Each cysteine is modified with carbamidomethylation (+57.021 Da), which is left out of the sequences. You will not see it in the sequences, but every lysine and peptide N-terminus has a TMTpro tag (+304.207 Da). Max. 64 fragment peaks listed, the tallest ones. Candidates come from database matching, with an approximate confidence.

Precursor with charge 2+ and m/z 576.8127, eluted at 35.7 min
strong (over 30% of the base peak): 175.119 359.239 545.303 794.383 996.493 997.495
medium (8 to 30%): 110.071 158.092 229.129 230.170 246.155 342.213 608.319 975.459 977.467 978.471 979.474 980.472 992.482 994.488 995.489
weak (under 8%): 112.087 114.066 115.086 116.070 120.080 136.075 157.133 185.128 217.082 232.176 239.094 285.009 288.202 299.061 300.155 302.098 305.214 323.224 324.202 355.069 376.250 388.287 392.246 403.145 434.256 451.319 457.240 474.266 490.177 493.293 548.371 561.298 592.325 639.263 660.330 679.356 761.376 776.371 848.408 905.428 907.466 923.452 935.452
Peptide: STDADLAR
Match probability: 99%
Modifications: only the fixed ones
Error: +0.1 ppm
Matched intensity: 55%
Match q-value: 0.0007
Source protein: C-Maf-inducing protein (Cmip, Q9D486)
Residues the ladder does not order: none
What each peak is: 112.087 is immonium R-NH3 | 157.133 is internal-LA-CO | 158.092 is y1-NH3 | 175.119 is y1 | 185.128 is internal-LA | 217.082 is internal-TD | 229.129 is y2-NH3 | 246.155 is y2 | 300.155 is internal-ADL | 302.098 is internal-DAD | 305.214 is tag ion | 342.213 is y3-NH3 | 359.239 is y3 | 392.246 is b1 | 403.145 is internal-TDAD | 457.240 is y4-NH3 | 474.266 is y4 | 493.293 is b2 | 545.303 is y5 | 608.319 is b3 | 660.330 is y6 | 679.356 is b4 | 761.376 is y7 | 776.371 is b5-H2O | 794.383 is b5 | 907.466 is b6

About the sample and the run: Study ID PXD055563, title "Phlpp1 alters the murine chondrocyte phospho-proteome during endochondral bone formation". Species: Mus musculus. Cleaved with trypsin. Instrument for these spectra: Orbitrap Fusion Lumos.